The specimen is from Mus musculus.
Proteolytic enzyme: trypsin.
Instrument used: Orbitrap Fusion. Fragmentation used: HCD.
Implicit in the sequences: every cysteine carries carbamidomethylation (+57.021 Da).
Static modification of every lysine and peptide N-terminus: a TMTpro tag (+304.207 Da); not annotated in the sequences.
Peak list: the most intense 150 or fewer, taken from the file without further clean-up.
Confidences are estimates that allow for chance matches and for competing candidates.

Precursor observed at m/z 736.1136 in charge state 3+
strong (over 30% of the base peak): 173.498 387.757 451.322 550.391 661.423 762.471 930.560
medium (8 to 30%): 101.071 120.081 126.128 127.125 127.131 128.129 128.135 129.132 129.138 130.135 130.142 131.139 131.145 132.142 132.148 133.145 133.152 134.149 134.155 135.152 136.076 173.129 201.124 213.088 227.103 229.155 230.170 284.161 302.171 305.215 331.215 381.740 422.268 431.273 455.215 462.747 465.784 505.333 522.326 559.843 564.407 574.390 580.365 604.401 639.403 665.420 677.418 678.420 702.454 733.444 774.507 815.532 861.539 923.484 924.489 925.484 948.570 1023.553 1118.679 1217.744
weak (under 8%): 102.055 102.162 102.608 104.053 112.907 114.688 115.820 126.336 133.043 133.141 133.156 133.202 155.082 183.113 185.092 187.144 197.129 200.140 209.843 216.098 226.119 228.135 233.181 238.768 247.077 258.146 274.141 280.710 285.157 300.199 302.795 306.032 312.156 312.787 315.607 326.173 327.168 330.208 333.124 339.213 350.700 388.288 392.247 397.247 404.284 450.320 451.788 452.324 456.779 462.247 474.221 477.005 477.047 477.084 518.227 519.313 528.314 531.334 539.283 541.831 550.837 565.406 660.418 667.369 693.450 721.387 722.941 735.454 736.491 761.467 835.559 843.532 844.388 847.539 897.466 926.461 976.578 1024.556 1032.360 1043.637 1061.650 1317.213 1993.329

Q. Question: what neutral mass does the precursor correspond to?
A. 2205.319 Da, obtained as 3 × (m/z − 1.00728).

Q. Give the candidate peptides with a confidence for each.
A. SIVGLSSLGVQVPDVK
Posterior probability: 99%
Runners-up: nothing close

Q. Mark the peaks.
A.
762.471  y4
451.322  y1
661.423  b4
550.391  y2
930.560  b7-H2O
774.507  b5
132.148  tag reporter
861.539  b6
1118.679  b9
133.145  tag reporter
130.142  tag reporter
948.570  b7
127.131  tag reporter
128.129  tag reporter
129.138  tag reporter
127.125  tag reporter
131.145  tag reporter
132.142  tag reporter
133.152  tag reporter
505.333  b2
129.132  tag reporter
130.135  tag reporter
134.149  tag reporter
134.155  tag reporter
128.135  tag reporter
604.401  b3
131.139  tag reporter
381.740  y4++
135.152  tag reporter
126.128  tag reporter
422.268  y5-H2O++
305.215  whole tag
213.088  int PD
1217.744  b10
665.420  y3
201.124  int LS
173.129  int LS-CO
101.071  Imm-Q
431.273  y5++
183.113  int LS-H2O
1061.650  b8
452.324  y1 M+1
258.146  int GLS
1043.637  b8-H2O
392.247  b1
843.532  b6-H2O
197.129  int VP
228.135  int VQ
312.156  int VPD
200.140  int VQ-CO
285.157  int GVQ
185.092  int PD-CO
133.141  tag reporter
133.156  tag reporter